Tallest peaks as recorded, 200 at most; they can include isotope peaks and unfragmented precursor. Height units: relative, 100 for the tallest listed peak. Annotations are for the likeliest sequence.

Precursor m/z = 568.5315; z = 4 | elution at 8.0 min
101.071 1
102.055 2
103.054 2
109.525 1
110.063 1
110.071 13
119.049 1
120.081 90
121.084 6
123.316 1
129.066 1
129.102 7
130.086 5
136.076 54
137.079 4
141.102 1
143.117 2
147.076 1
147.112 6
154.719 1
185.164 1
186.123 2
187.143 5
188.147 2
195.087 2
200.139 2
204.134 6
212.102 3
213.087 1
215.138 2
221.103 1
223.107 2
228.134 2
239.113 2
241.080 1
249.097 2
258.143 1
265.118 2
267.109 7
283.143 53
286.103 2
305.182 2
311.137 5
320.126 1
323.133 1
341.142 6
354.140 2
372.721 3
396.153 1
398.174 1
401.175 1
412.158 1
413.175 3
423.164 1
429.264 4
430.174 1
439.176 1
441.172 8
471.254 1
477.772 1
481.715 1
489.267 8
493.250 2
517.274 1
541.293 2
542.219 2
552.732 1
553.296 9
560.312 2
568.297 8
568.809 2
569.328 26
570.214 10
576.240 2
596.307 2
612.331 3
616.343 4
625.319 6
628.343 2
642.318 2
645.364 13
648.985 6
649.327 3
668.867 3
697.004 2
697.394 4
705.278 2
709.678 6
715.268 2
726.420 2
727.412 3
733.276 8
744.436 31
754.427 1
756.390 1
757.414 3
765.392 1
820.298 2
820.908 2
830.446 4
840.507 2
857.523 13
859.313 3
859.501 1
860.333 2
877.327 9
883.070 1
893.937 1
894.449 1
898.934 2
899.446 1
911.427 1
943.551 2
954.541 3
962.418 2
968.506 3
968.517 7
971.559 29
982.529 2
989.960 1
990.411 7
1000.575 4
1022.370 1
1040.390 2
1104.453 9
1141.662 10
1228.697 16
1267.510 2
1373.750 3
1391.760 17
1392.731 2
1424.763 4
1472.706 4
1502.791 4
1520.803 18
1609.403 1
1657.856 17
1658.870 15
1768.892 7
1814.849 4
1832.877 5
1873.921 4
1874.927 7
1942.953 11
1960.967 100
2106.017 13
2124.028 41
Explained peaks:
1960.967 y18
120.081 F immonium
136.076 Y immonium
283.143 a2
2124.028 y19
744.436 y7
971.559 y9
1520.803 y14
1657.856 y15
1391.760 y13
1228.697 y12
1658.870 y15 isotope
2106.017 y19-H2O
857.523 y8
110.071 H immonium
645.364 y6
1942.953 y18-H2O
1141.662 y11
553.296 y15+++
441.172 int SSEH
489.267 y5
1768.892 y16-H2O
1874.927 y17 isotope
129.102 y1-H2O
267.109 int EH
625.319 y17+++
147.112 y1
204.134 y2
121.084 F immonium isotope
130.086 y1-NH3
311.137 b2
1502.791 y14-H2O
429.264 y8++
1873.921 y17
137.079 Y immonium isotope
727.412 y7-NH3
1373.750 y13-H2O
372.721 y7++
954.541 y9-NH3
186.123 y2-H2O
200.139 int LN-CO
726.420 y7-H2O
596.307 y16+++
305.182 y3
249.097 int EH-H2O
228.134 int LN
354.140 int SEH
628.343 y6-NH3
102.055 E immonium
239.113 int EH-CO
258.143 int SGL
396.153 int EHE
477.772 y9-NH3++
412.158 int HEY-H2O
398.174 b3
471.254 y5-H2O
430.174 int HEY
Potential peptides:
1) FYSSEHEYSGLNIVRPSTGK - confident
Calculated mass: 2270.0968 Da
Matched intensity: 73%
Bonds covered: 17 of 19
Observed mass: 2270.097 Da
Order taken from the database: G10-L11, P16-S17

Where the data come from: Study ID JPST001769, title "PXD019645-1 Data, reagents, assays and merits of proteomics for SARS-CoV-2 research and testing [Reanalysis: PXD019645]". Digestion protease: trypsin. The measurements were made on Orbitrap Fusion Lumos.